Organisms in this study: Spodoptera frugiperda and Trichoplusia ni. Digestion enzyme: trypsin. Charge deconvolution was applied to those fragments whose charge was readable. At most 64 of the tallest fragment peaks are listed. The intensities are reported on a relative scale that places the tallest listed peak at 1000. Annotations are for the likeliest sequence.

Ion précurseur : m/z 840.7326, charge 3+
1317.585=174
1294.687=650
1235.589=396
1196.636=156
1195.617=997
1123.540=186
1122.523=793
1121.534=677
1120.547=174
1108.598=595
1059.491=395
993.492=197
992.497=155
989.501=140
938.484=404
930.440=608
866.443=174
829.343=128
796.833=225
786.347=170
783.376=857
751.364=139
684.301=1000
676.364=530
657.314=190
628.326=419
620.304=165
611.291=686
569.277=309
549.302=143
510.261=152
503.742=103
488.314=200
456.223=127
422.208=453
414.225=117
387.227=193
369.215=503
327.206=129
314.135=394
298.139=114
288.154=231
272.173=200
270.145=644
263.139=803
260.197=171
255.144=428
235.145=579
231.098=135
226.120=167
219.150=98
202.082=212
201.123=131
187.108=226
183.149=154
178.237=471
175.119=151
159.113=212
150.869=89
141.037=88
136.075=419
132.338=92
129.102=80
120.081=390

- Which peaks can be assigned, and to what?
  m/z 684.301: y5
m/z 783.376: y6
m/z 263.139: b2
m/z 930.440: y7
m/z 235.145: a2
m/z 676.364: b6
m/z 422.208: y3
m/z 136.075: Imm-Y
m/z 1059.491: y8
m/z 314.135: PTD internal
m/z 120.081: Imm-F
m/z 569.277: y4
m/z 657.314: PTDLTE internal
m/z 1120.547: y19-H2O++
m/z 1317.585: y10
m/z 866.443: y7-CH4SO
m/z 620.304: y5-CH4SO
m/z 989.501: b9
m/z 129.102: y1-H2O

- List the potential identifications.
  1) VYVSNLPTDLTEEEFVDFM[Oxidation]QK (prob. 0.99)

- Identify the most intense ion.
  Ion y5 is the peak at m/z 684.301: the last 5 residues (DFMQK), charge 1+.

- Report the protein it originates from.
  17S U2 SnRNP complex component HTATSF1 (LOC113492464, A0A7E5VBV9, Trichoplusia ni), residues 257 to 277.

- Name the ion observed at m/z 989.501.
  For m/z 989.501, the assignment is b9: the first 9 residues (VYVSNLPTD), charge 1+.